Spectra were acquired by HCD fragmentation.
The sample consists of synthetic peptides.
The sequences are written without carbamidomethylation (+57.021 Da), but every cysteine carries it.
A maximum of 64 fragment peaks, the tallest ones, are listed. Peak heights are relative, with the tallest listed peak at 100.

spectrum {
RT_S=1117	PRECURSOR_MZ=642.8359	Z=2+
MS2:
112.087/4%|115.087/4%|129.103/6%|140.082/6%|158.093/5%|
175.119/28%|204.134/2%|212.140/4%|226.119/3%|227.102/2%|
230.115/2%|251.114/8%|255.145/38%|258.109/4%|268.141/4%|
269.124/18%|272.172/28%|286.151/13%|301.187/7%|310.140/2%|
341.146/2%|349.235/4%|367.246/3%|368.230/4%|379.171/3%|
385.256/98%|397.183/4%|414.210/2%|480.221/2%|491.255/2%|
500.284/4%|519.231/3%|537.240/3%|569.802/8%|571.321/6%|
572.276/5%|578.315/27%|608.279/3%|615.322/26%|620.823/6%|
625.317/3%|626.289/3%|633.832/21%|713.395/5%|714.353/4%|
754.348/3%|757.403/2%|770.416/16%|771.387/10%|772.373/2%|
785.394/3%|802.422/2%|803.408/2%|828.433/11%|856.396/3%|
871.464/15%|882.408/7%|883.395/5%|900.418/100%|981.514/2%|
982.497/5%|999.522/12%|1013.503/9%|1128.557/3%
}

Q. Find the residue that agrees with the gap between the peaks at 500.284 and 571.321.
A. The residue matching the gap of 71.037 is alanine (A), residue mass 71.037.

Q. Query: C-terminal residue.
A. Residue: arginine (R).

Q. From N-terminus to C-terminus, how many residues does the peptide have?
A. 12 residues long.

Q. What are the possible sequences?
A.
1. ERQTGAAADIPR [firm, 99%]

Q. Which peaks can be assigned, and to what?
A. 175.12 y1 | 272.17 y2 | 385.26 y3 | 500.28 y4 | 571.32 y5 | 713.40 y7 | 770.42 y8 | 871.46 y9 | 999.52 y10 | 578.32 y11(2+) | 286.15 b2 | 414.21 b3 | 572.28 b5 | 714.35 b7 | 785.39 b8 | 900.42 b9 | 1013.50 b10 | 158.09 y1-NH3 | 255.15 y2-NH3 | 367.25 y3-H2O | 368.23 y3-NH3 | 981.51 y10-H2O | 982.50 y10-NH3 | 491.26 y10-H2O(2+) | 569.80 y11-NH3(2+) | 268.14 b2-H2O | 269.12 b2-NH3 | 397.18 b3-NH3 | 626.29 b6-NH3 | 882.41 b9-H2O | 883.40 b9-NH3 | 633.83 p-H2O(2+) | 230.12 QT internal | 258.11 AAD internal | 112.09 Imm-R-NH3

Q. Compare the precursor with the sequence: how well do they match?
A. The theoretical value, m/z 642.8364, yields a relative error of -0.8 ppm.

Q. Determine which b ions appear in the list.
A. b2, b3, b5, b7, b8, b9 and b10.

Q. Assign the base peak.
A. m/z 900.418, ion b9, the first 9 residues (ERQTGAAAD), charge 1+.